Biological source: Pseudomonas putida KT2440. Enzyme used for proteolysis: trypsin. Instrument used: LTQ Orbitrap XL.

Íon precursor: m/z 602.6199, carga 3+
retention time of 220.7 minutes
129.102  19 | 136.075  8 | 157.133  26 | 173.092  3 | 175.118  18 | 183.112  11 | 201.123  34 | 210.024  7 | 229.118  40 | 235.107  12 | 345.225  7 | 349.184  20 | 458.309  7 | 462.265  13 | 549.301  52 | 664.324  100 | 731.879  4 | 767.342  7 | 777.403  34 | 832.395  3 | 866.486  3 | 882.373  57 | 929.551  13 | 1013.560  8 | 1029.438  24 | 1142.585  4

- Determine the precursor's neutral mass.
  (m/z − 1.00728) × 3 = 1804.838 Da.

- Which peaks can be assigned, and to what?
  175.12  y(1) +R
349.18  y(3) +SS
462.27  y(4) +L
549.30  y(5) +S
664.32  y(6) +D
777.40  y(7) +L
767.34  b(6)
882.37  b(7) +D
1029.44  b(8) +F
183.11  internal SL-18
201.12  internal SL
229.12  internal LD
136.08  immonium Y

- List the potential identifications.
  1) GYRDFQDFLDSLSSR, 99%

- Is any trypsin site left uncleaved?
  1, on the C-terminal side of R3.

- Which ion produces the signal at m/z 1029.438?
  Peak m/z 1029.438 -> b(8): the first 8 residues (GYRDFQDF), charge 1+.